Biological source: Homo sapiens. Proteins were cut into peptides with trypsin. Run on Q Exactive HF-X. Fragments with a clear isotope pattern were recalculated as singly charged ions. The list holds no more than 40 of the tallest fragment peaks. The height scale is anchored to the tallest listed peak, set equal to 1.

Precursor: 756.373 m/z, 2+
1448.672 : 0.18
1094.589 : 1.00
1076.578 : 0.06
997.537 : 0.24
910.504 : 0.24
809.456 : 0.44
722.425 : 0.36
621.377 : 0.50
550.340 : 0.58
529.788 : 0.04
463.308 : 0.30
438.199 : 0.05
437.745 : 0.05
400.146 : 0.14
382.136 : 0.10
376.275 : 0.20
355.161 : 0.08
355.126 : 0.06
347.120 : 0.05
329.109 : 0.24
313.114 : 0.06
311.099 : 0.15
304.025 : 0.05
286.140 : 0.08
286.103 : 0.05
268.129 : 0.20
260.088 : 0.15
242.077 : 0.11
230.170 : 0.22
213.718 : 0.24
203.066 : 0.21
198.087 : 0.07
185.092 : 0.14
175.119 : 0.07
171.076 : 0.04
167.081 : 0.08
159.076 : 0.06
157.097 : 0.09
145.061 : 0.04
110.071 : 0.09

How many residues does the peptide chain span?
Residues: 14.

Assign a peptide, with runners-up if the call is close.
SDGSAPSTSTASSK[+229.1629]
Posterior probability: 99%
Other contenders: none in contention

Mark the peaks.
145.061 = int(GS) | 157.097 = int(PS-CO) | 159.076 = int(SA) | 167.081 = int(PS-H2O) | 185.092 = int(PS) | 203.066 = b2+ | 230.170 = whole tag | 242.077 = b3-H2O+ | 260.088 = b3+ | 268.129 = int(PST-H2O) | 286.140 = int(PST) | 329.109 = b4-H2O+ | 347.120 = b4+ | 376.275 = y1+ | 400.146 = b5-H2O+ | 463.308 = y2+ | 550.340 = y3+ | 621.377 = y4+ | 722.425 = y5+ | 809.456 = y6+ | 910.504 = y7+ | 997.537 = y8+ | 1076.578 = y9-H2O+ | 1094.589 = y9+

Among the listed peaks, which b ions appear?
b2, b3 and b4.

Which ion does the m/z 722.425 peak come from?
m/z 722.425 = y5+; the last 5 residues (TASSK), charge 1+.

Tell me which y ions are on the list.
y1, y2, y3, y4, y5, y6, y7, y8 and y9.

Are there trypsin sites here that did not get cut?
Zero missed sites.